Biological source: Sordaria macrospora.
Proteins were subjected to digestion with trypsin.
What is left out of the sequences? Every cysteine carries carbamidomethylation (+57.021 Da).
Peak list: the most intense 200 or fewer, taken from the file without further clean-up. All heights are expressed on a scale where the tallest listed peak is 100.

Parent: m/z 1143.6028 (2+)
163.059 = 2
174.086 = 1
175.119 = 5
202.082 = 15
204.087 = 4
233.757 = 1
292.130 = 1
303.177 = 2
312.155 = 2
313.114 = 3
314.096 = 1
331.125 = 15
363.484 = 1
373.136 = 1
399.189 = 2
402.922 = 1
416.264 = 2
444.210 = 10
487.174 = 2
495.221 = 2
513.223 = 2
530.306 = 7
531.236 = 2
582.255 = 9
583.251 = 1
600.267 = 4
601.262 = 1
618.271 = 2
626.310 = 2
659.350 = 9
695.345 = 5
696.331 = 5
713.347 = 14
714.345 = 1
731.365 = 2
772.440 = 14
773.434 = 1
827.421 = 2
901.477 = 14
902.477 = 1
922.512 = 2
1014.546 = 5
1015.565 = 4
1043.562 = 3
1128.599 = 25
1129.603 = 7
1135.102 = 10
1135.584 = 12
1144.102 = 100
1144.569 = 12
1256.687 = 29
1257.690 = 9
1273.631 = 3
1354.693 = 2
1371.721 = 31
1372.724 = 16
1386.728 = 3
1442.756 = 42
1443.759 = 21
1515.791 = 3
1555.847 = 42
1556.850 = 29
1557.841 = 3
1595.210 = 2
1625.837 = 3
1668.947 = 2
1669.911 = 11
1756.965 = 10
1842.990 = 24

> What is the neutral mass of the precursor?
2285.191 Da. Working: subtract the proton mass 1.00728 from the m/z, then multiply by 2.

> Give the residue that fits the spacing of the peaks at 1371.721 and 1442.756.
They sit 71.035 apart, and that matches alanine (A) (residue mass 71.037).

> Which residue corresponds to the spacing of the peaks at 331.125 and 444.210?
The spacing of 113.085 matches leucine or isoleucine (L/I), whose residue mass is 113.084.

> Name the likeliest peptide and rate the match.
NSELSSILADKNIEIENLQR (0.99)

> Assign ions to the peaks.
174.086 a2, 175.119 y1, 202.082 b2, 303.177 y2, 313.114 b3-18, 314.096 b3-17, 331.125 b3, 416.264 y3, 444.210 b4, 513.223 b5-18, 530.306 y4, 531.236 b5, 600.267 b6-18, 618.271 b6, 659.350 y5, 713.347 b7-18, 714.345 b7-18 isotope, 731.365 b7, 772.440 y6, 827.421 b8-17, 901.477 y7, 902.477 y7 isotope, 1014.546 y8, 1128.599 y9, 1129.603 y9 isotope, 1135.102 prec-17(2+), 1256.687 y10, 1257.690 y10 isotope, 1354.693 y11-17, 1371.721 y11, 1372.724 y11 isotope, 1442.756 y12, 1443.759 y12 isotope, 1555.847 y13, 1556.850 y13 isotope, 1557.841 y13 2nd isotope, 1668.947 y14, 1842.990 y16

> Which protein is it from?
WW domain-containing protein (SMACR_12886, A0A8S8ZYV8), residues 4472 to 4491.